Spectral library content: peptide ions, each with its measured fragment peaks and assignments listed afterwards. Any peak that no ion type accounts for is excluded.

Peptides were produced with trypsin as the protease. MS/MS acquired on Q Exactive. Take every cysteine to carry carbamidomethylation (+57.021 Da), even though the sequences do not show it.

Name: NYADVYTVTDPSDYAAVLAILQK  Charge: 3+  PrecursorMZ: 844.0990
[
[101.071,4.1] = imm(Q)
[129.102,7.9] = y1-H2O
[130.087,5.2] = y1-NH3
[136.076,100.0] = imm(Y)
[147.113,13.5] = y1
[157.097,3.7] = PS-CO internal
[173.129,7.2] = TV-CO internal
[183.113,3.2] = TV-H2O internal
[185.093,6.2] = PS internal
[185.129,8.5] = LA internal
[201.124,6.6] = TV internal
[242.150,12.1] = LQ internal
[247.107,5.9] = YT-H2O internal
[250.119,34.9] = a2
[257.161,13.4] = y2-H2O
[258.145,15.1] = y2-NH3
[263.140,3.4] = VY internal
[265.118,4.0] = YT internal
[275.173,10.7] = y2
[278.114,26.6] = b2
[282.109,8.4] = DPS-H2O internal
[284.197,5.6] = AVL internal
[286.139,3.0] = ADV internal
[298.213,8.1] = LAI internal
[300.120,32.9] = DPS internal
[349.150,10.1] = b3
[350.136,3.6] = YAD internal
[355.234,15.1] = ILQ internal
[388.255,21.4] = y3
[426.270,4.7] = AILQ internal
[463.183,5.3] = PSDY internal
[464.179,23.2] = b4
[501.340,7.1] = y4
[563.252,8.4] = b5
[572.378,9.1] = y5
[605.254,8.6] = PSDYAA internal
[685.460,16.6] = y6
[784.536,6.8] = y7
[855.559,7.6] = y8
[926.608,10.2] = y9
]
How sure: confident

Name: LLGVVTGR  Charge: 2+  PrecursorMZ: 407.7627
[
[175.120,17.7] = y1
[199.181,67.5] = a2
[215.116,5.1] = y2-NH3
[227.177,19.5] = b2
[232.141,4.5] = y2
[333.191,7.5] = y3
[432.260,23.7] = y4
[588.348,100.0] = y6
[701.435,16.0] = y7
]
How sure: confident